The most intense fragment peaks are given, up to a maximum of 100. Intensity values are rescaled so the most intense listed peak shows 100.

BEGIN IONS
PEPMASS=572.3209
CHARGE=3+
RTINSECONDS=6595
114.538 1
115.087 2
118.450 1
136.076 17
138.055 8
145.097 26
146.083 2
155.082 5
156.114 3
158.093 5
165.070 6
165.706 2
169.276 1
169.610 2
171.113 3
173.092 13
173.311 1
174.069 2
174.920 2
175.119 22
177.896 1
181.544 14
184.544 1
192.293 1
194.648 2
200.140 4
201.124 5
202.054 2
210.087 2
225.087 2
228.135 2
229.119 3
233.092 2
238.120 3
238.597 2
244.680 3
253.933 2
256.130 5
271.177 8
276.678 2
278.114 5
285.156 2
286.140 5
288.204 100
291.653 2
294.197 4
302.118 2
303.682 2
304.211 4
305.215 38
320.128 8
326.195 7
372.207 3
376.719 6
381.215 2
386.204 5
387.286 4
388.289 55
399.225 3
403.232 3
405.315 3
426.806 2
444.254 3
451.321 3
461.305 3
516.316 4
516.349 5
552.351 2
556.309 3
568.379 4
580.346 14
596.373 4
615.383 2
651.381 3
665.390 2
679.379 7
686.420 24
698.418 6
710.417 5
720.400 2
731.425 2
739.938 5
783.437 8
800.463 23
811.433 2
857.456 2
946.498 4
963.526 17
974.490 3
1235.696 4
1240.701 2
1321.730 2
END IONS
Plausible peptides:
#1 TAM[+15.9949]K[+304.2071]YNLGLDLR (very high, 99%)
Formula: C69[13C]7H128N18[15N]2O22S
Calculated mass: 1713.9408 Da
Backbone bonds with an ion: 9 of 11
From protein: Glutamate dehydrogenase 1, mitochondrial (Glud1, P26443)
Location: 524-535
Fragment annotation:
136.076  Imm-Y
145.097  a2+
155.082  b2-H2O+
158.093  y1-NH3+
171.113  internal LG
173.092  b2+
175.119  y1+
200.140  internal NL-CO
201.124  internal LD-CO
228.135  internal NL
229.119  internal LD
256.130  b3-CH4SO+
271.177  y2-NH3+
278.114  internal YN
285.156  internal NLG
286.140  internal GLD
288.204  y2+
302.118  b3-H2O+
305.215  intact tag
320.128  b3+
376.719  b4++
386.204  y3-NH3+
399.225  internal LGLD
403.232  y3+
516.316  y4+
552.351  internal M[+15.9949]K[+304.2071]-CO
556.309  y5-NH3+
568.379  internal K[+304.2071]Y-CO
580.346  internal M[+15.9949]K[+304.2071]
596.373  internal K[+304.2071]Y
651.381  internal AM[+15.9949]K[+304.2071]
686.420  y6+
698.418  y9++
710.417  internal K[+304.2071]YN
783.437  y7-NH3+
800.463  y7+
857.456  internal M[+15.9949]K[+304.2071]YN
946.498  y8-NH3+
963.526  y8+

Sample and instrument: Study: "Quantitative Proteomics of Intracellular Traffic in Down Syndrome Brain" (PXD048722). The specimen is from Mus musculus. Sample details: strain: Ts65Dn x B6C3F1 offspring; material: cerebral cortex synaptic fraction; extract: Triton-insoluble synaptic fraction. The protease used was trypsin. Instrument: Orbitrap Fusion.